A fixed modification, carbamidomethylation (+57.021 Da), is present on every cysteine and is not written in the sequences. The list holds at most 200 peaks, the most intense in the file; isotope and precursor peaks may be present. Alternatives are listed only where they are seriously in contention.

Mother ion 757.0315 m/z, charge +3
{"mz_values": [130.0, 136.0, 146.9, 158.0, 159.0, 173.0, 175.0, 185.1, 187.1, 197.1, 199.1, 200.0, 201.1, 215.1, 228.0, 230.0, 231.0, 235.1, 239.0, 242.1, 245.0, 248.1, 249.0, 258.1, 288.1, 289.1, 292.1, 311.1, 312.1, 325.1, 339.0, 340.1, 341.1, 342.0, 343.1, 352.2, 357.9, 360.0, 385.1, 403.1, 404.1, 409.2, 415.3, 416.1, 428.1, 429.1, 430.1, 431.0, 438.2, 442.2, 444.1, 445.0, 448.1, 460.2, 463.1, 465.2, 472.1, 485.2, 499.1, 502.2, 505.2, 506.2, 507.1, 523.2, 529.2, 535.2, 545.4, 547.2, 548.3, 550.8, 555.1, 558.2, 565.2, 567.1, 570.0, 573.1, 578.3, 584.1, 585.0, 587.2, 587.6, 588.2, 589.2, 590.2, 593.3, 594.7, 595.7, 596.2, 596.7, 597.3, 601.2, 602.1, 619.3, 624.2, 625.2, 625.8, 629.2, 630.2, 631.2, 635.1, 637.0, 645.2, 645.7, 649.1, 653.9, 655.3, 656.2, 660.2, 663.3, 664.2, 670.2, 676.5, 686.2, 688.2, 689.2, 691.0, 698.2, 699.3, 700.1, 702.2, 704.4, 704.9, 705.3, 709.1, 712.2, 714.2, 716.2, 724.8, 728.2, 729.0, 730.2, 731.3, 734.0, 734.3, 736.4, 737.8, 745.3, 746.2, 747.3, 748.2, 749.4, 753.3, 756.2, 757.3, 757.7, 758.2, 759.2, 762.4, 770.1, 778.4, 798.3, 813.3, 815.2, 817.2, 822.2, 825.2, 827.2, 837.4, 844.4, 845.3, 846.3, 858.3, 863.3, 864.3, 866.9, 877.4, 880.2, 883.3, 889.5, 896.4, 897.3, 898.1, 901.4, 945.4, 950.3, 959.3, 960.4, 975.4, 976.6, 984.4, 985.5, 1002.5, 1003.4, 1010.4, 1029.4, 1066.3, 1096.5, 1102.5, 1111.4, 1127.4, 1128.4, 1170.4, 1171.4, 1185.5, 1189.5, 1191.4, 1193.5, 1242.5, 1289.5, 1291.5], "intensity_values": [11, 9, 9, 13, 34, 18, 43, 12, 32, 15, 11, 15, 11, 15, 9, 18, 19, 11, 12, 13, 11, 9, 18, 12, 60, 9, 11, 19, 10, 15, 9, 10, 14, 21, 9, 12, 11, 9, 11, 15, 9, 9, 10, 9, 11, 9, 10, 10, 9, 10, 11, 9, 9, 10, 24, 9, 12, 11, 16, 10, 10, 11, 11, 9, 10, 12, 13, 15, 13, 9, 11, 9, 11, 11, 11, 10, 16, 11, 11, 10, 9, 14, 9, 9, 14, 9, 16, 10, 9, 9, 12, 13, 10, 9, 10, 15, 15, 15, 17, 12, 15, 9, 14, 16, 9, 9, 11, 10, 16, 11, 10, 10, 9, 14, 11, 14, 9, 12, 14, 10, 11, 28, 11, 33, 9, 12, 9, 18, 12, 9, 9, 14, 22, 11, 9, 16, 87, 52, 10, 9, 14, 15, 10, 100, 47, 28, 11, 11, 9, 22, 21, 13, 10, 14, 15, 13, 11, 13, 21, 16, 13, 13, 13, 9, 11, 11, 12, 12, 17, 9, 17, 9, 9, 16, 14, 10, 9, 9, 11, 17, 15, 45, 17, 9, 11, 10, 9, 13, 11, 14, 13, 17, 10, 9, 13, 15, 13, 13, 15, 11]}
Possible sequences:
1. ITQYIDEM(+15.99)AWGTVGGIDDLR (99%)
Chemical formula: C99H153N25O34S
Theoretical neutral mass: 2268.0732 Da
Error: -0.3 ppm
Backbone bonds with an ion: 16 of 19
From protein: DUF262 domain-containing protein (Tery_0598, Q118N2)
Location: 451-470
Order not fixed by the main ion series: I1-T2, Q3-Y4, I16-D17
Fragment assignments: imm(Y) (136.0), imm(W) (159.0), y1+ (175.0), a2+ (187.1), b2-H2O+ (197.1), b2+ (215.1), y2+ (288.1), b3-H2O+ (325.1), y3+ (403.1), b4+ (506.2), y11++ (594.7), b5-H2O+ (601.2), b5+ (619.3), y5+ (631.2), y6+ (688.2), b6+ (734.3), y7+ (745.3), y7+ 13C (746.2), y8+ (844.4), b7+ (863.3), b7+ 13C (864.3), y9+ (945.4), y10+ (1002.5), y10+ 13C (1003.4), b8+ (1010.4)

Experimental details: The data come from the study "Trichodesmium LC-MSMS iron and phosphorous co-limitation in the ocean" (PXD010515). Source species: Trichodesmium erythraeum IMS101. Sample details: strain: IMS101. Enzyme used for proteolysis: trypsin. Recorded on Orbitrap Fusion. Low-resolution MS/MS; allow 0.5 m/z on fragment masses.